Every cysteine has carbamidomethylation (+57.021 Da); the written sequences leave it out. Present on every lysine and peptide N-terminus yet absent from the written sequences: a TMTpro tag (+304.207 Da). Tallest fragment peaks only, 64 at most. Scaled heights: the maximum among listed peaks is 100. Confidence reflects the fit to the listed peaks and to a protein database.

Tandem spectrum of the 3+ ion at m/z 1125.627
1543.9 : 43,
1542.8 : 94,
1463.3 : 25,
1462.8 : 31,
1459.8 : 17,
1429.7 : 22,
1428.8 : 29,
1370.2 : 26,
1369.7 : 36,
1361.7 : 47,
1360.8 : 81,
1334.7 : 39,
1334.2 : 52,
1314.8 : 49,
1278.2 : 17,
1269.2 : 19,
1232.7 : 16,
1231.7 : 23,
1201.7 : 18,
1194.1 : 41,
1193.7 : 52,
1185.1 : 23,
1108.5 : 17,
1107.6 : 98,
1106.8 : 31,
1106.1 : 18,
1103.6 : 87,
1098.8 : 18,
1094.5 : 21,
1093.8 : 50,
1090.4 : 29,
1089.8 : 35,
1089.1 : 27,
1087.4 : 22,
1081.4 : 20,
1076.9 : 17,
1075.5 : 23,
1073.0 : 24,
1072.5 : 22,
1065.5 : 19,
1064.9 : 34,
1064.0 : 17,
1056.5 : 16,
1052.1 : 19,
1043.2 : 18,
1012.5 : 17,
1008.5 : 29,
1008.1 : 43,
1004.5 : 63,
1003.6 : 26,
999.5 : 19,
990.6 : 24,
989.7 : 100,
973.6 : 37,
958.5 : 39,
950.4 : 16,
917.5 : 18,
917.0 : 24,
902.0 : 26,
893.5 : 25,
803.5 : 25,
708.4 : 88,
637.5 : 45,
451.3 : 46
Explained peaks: 451.3 -> y1 +K, 637.5 -> y2 +W, 708.4 -> y3 +A, 989.7 -> y6 +PAI, 1103.6 -> y7 +N, 1231.7 -> y8 +Q, 1360.8 -> y9 +E, 1459.8 -> y10 +V, 917.0 -> y13++ +PYL, 1087.4 -> y16++ +LNN, 803.5 -> b6, 973.6 -> b8 +GI, 1314.8 -> b11 +DLL, 1428.8 -> b12 +N, 1542.8 -> b13 +N, 902.0 -> b15++ +PY, 958.5 -> b16++ +L, 1008.1 -> b17++ +V, 1073.0 -> b18++ +E, 1193.7 -> b20++ +QN, 1334.2 -> b23++ +PAI, 1369.7 -> b24++ +A, 1462.8 -> b25++ +W, 1201.7 -> b10 or y18++, 990.6 -> y6 13C, 1232.7 -> y8 13C, 1361.7 -> y9 13C, 1429.7 -> b12 13C, 1543.9 -> b13 13C
Candidates, best first: {"AAGDALGIDLLNNPYLVEQNPAIAWK": "firm, 99%"}
PTMs: only the fixed ones | Elemental formula: C142[13C]14H246N34[15N]4O44 | Calculated monoisotopic mass: 3373.8531 Da | Cleavages seen: 15 of 25 | Protein: Chitinase (KY5_7324c, A0A291QLA3) | Position in protein: 198-223 | Neutral mass: 3373.859 Da

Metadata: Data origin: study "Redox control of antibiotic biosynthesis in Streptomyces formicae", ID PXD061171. Sample organism: Streptomyces formicae. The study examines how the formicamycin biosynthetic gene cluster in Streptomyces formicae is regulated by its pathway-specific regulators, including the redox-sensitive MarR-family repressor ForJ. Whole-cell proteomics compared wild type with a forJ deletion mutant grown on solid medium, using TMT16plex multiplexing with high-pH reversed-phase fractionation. Conditions of this sample: material: whole-cell biomass; medium: SFM agar; time: 5 days growth. Protease for the digest: trypsin. Instrument = Orbitrap Eclipse; fragmentation = CID. Fragments were measured at unit resolution, so match them within 0.5 m/z.